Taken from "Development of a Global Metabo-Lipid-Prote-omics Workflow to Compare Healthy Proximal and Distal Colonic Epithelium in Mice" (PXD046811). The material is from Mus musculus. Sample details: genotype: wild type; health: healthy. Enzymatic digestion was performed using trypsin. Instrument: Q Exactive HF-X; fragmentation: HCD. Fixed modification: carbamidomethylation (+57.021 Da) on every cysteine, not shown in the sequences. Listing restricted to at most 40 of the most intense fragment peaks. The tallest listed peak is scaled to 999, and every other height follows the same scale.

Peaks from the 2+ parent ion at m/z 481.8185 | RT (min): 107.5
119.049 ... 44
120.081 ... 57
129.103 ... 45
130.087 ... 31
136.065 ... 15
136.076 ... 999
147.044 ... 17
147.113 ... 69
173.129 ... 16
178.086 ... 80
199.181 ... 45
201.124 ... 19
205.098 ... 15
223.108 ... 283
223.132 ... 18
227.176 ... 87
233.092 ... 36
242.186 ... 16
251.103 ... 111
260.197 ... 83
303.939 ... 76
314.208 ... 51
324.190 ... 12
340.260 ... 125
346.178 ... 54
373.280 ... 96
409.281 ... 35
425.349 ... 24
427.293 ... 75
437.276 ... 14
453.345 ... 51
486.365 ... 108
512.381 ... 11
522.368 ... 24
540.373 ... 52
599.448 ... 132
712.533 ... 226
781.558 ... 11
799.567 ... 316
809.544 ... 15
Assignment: YSLLLLLK
Estimated confidence: confident, 99%
Molecular formula: C48H83N9O11
Calculated mass: 961.6212 Da
Backbone bonds with an ion: 7 of 7
Measured neutral mass: 961.622 Da
Peaks accounted for: 129.103 y1-H2O+, 130.087 y1-NH3+, 136.076 immonium Y, 147.113 y1+, 173.129 internal SL-CO, 199.181 internal LL-CO, 201.124 internal SL, 223.108 a2+, 227.176 internal LL, 233.092 b2-H2O+, 242.186 y2-H2O+, 251.103 b2+, 260.197 y2+, 314.208 internal SLL, 340.260 internal LLL, 346.178 b3-H2O+, 373.280 y3+, 427.293 internal SLLL, 453.345 internal LLLL, 486.365 y4+, 599.448 y5+, 712.533 y6+, 781.558 y7-H2O+, 799.567 y7+